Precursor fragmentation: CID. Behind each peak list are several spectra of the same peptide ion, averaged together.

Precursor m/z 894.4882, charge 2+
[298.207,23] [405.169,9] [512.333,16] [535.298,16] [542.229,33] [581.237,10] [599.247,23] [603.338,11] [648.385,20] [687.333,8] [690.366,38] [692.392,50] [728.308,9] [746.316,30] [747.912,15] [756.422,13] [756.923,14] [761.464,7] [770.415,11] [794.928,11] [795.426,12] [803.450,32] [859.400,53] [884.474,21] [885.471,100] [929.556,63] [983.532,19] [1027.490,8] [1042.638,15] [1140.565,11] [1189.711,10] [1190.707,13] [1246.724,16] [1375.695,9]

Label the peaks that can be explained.
parent-H2O++ = 885.471, y(9) = 929.556, b(7) = 859.400, y(13)++ = 692.392, b(4) = 542.229, b(6) = 746.316, int. AIL = 298.207, b(5) = 599.247, y(6) = 648.385, y(5) = 535.298, y(12) = 1246.724, y(10) = 1042.638, y(14)-NH3++ = 747.912, y(14)++ isotope = 756.923, y(14)++ = 756.422, y(11) isotope = 1190.707, b(10) = 1140.565, b(5)-H2O = 581.237, y(11) = 1189.711, b(3) = 405.169, b(6)-H2O = 728.308, b(9) = 1027.490, y(7) = 761.464

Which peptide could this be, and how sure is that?
EFQHGFLPAILSLSTK
Confidence: 0.99
Also possible: none

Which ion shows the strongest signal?
m/z 885.471, ion parent-H2O++, the whole peptide after loss of water.

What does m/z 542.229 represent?
Assignment for m/z 542.229: b(4), i.e. the first 4 residues (EFQH), charge 1+.